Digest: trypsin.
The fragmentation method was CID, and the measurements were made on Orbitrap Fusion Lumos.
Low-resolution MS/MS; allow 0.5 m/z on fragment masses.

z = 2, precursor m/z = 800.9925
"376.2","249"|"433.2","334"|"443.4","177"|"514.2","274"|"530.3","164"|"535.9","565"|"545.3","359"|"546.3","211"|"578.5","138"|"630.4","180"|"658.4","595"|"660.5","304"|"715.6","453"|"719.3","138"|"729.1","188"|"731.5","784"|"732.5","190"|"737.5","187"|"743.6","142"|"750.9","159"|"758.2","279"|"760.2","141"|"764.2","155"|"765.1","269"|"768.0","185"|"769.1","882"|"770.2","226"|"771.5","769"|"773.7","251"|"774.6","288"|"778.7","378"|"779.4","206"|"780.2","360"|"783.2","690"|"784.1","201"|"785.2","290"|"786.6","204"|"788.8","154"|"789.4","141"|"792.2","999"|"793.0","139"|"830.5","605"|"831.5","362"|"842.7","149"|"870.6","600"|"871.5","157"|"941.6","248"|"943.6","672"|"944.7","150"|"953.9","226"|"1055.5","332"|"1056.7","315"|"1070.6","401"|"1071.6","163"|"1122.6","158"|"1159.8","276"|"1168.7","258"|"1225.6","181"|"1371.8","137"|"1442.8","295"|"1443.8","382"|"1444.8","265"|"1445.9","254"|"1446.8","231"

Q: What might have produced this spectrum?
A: [+229.1629]-SNNLIVANLGK[+229.1629]
Estimated probability: 0.99

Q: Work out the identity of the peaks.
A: y1 at 376.2 | y2 at 433.2 | y4 at 660.5 | y5 at 731.5 | y6 at 830.5 | y7 at 943.6 | y8 at 1056.7 | b3 at 545.3 | b4 at 658.4 | b5 at 771.5 | b6 at 870.6 | b7 at 941.6 | b8 at 1055.5 | b9 at 1168.7 | b10 at 1225.6 | a4 at 630.4 | prec-H2O++ at 792.2 | y5 iso1 at 732.5 | y6 iso1 at 831.5 | b6 iso1 at 871.5 | y7 iso1 at 944.7